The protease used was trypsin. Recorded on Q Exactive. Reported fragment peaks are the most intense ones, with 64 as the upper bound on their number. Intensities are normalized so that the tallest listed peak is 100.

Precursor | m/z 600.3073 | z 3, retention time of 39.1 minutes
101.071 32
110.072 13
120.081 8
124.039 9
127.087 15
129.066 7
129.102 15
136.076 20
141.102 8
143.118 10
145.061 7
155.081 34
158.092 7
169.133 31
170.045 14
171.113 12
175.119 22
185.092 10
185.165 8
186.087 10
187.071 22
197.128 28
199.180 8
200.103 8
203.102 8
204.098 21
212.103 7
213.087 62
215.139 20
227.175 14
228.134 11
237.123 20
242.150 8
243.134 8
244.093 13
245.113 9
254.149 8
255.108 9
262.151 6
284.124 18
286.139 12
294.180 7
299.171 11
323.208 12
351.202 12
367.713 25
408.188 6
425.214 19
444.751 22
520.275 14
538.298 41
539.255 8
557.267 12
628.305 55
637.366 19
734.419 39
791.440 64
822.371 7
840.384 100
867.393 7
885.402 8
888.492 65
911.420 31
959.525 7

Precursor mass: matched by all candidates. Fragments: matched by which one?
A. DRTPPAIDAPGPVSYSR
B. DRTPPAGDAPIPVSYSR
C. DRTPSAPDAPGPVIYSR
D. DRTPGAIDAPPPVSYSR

C, that is, DRTPSAPDAPGPVIYSR.

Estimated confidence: 0.99
Fragment annotation: internal PG-28 127.087, Y immonium 136.076, internal PG 155.081, y(1)-17 158.092, internal PV-28 169.133, y(1) 175.119, internal PS 185.092, internal DA 187.071, internal PV 197.128, internal PD 213.087, internal GPV 254.149, b(2)-17 255.108, y(2) 262.151, internal APD 284.124, internal TPS 286.139, internal PGPV 351.202, y(6)^2 367.713, y(3)-17 408.188, y(3) 425.214, y(8)^2 444.751, y(4) 538.298, b(5)-18 539.255, b(5) 557.267, b(6) 628.305, y(5) 637.366, y(6) 734.419, y(7) 791.440, b(8)-18 822.371, b(8) 840.384, y(8) 888.492, b(9) 911.420, y(9) 959.525